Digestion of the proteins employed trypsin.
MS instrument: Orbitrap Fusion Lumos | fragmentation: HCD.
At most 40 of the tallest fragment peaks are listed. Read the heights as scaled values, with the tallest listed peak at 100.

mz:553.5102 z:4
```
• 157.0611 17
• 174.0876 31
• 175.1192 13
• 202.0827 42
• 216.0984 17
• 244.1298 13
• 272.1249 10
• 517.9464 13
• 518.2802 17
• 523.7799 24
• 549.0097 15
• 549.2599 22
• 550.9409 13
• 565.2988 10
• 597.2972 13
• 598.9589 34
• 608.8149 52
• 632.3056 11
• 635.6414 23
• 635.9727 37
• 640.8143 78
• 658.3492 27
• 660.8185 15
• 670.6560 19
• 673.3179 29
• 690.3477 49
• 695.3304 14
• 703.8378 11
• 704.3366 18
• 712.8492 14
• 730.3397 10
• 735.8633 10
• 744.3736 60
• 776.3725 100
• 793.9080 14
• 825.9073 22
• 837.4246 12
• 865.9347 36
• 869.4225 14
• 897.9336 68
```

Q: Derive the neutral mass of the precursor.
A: The m/z less the proton mass (1.00728), all multiplied by 4, is 2210.012 Da.

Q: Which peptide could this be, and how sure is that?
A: NSSQGSVD[Carbamidomethyl]VSM[Oxidation]GHSSFISRR (confidence 90%)

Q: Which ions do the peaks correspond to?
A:
ion	m/z
y1	175.1192
y9++	523.7799
y10++	597.2972
y11++	640.8143
y12++	690.3477
y13++	776.3725
y14++	825.9073
y14+++	550.9409
y15++	869.4225
y16++	897.9336
y16+++	598.9589
y18+++	670.6560
b2	202.0827
y10-CH4SO++	565.2988
y11-CH4SO++	608.8149
y11-NH3++	632.3056
y12-CH4SO++	658.3492
y13-CH4SO++	744.3736
y14-CH4SO++	793.9080
y15-CH4SO++	837.4246
y16-CH4SO++	865.9347
a2	174.0876
prec-H2O++++	549.0097
prec-NH3++++	549.2599
internal SQ	216.0984
internal GSV	244.1298
internal VD[Carbamidomethyl]	272.1249

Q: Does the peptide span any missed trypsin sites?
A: Yes: after R19 (1 in all).

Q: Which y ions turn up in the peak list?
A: y1, y9, y10, y11, y12, y13, y14, y15, y16 and y18.